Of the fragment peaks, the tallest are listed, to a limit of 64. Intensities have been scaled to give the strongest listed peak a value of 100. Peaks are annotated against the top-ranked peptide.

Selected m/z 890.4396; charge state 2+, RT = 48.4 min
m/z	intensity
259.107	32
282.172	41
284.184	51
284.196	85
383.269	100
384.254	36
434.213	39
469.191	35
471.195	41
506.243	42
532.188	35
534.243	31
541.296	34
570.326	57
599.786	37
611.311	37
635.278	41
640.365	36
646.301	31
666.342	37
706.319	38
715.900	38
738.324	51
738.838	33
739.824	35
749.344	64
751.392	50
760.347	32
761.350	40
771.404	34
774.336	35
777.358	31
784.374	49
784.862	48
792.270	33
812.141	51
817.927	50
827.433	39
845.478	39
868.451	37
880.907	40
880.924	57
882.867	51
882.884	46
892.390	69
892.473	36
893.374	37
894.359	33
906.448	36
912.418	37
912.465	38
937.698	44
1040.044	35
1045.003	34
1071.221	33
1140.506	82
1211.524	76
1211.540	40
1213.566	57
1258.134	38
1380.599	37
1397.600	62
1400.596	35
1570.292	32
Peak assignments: y4+ (506.243); y5+ (635.278); y6+ (706.319); y7+ (777.358); y8+ (892.390); y10+ (1140.506); y11+ (1211.540); y13+ (1397.600); b3+ (284.196); b4+ (383.269); b7+ (640.365); y13-NH3+ (1380.599); y14-H2O++ (739.824)
Leading candidate: VLAVGEATFDAAEMEAR (prob. 0.99)
Modifications: none
Chemical formula: C76H122N20O27S
Monoisotopic mass: 1778.8509 Da
Precursor mass error: +7.7 ppm
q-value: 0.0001
Organism: Candidatus Lokiarchaeum
Order taken from the database: V1-A3, G5-E6, T8-F9, M14-R17

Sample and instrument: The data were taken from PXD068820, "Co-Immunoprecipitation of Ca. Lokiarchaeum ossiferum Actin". Sample origin: Candidatus Lokiarchaeum ossiferum. Proteins were digested with trypsin. Measurements were performed with timsTOF HT as the instrument.